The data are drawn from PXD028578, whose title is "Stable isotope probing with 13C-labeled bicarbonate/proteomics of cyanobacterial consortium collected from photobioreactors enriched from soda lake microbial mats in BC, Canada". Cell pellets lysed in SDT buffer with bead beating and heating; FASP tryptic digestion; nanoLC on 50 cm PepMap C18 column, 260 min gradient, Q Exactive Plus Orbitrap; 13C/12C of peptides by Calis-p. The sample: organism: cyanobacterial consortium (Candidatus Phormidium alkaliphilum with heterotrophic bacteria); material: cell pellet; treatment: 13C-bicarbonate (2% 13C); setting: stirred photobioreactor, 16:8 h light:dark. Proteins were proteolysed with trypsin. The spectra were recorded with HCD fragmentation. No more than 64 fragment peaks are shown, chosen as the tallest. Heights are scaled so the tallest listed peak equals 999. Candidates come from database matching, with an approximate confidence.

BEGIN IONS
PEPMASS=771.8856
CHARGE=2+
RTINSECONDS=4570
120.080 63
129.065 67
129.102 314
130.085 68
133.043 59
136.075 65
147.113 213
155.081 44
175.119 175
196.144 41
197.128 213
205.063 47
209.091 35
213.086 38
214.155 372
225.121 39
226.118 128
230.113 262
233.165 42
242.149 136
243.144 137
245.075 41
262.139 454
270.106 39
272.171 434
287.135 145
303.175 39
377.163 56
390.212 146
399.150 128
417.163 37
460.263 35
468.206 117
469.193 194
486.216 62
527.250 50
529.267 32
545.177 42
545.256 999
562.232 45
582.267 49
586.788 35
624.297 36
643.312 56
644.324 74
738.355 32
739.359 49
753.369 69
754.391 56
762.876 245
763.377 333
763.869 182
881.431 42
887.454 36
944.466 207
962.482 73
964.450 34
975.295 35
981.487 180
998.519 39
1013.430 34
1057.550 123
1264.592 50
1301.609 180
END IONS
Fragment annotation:
- y1-H2O, 129.102
- y1-NH3, 130.085
- y1, 147.113
- internal VP, 197.128
- a2, 214.155
- b2-NH3, 225.121
- b2, 242.149
- internal ED, 245.075
- y2, 262.139
- y3, 377.163
- internal PADD, 399.150
- b4-H2O, 468.206
- b4-NH3, 469.193
- b4, 486.216
- y5-H2O, 527.250
- y5, 545.256
- y11++, 586.788
- y6, 644.324
- p-H2O++, 762.876
- p-NH3++, 763.377
- b8-H2O, 881.431
- y8, 887.454
- y9, 944.466
- b9-NH3, 981.487
- b9, 998.519
- y10, 1057.550
- b12-NH3, 1264.592
- y12, 1301.609
Match: QIEDLGDKVPADDK, probability 99%
Intensity explained: 63% | Order not shown by the fragments: Q1-I2, D7-K8, P10-A11